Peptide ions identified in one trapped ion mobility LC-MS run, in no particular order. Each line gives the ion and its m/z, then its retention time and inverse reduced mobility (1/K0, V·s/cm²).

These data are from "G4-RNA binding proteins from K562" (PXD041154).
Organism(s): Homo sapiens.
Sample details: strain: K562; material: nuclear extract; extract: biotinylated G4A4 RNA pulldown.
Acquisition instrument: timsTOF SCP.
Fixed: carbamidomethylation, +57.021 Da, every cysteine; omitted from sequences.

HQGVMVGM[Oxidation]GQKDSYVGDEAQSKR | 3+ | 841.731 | 12.4 min | 1.036
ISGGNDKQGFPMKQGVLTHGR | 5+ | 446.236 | 15.4 min | 0.772
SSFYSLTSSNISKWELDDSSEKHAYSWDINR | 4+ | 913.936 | 33.3 min | 1.078
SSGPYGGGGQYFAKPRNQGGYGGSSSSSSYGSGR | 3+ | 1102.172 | 17.1 min | 1.063
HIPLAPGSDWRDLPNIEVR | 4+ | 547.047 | 30.3 min | 0.862
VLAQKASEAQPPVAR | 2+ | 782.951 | 12.4 min | 1.037
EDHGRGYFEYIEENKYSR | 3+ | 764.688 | 22.0 min | 0.978
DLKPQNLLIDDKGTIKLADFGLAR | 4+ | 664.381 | 35.1 min | 0.915
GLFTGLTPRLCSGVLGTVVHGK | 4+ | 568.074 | 33.5 min | 0.882
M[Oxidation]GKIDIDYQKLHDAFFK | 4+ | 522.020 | 30.1 min | 0.814
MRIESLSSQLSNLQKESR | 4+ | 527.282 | 26.3 min | 0.829
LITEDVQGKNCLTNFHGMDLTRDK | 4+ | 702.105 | 24.8 min | 0.933
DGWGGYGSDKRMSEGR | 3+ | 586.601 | 16.1 min | 0.861
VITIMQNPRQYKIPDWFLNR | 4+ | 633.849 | 35.8 min | 0.905
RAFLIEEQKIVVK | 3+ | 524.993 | 21.9 min | 0.832
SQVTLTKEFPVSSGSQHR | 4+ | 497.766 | 18.0 min | 0.825
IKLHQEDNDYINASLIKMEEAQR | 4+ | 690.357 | 26.9 min | 0.953
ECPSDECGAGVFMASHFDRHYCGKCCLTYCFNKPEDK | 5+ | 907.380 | 25.7 min | 1.059
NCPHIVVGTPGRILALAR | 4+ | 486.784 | 26.7 min | 0.836
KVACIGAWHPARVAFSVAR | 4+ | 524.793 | 22.9 min | 0.874
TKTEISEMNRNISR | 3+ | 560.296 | 13.2 min | 0.837
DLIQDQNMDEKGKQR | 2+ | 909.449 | 13.4 min | 1.064
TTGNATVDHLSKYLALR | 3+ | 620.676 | 28.4 min | 0.884
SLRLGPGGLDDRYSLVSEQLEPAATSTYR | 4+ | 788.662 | 30.5 min | 0.987
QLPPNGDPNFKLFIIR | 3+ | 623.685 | 33.3 min | 0.800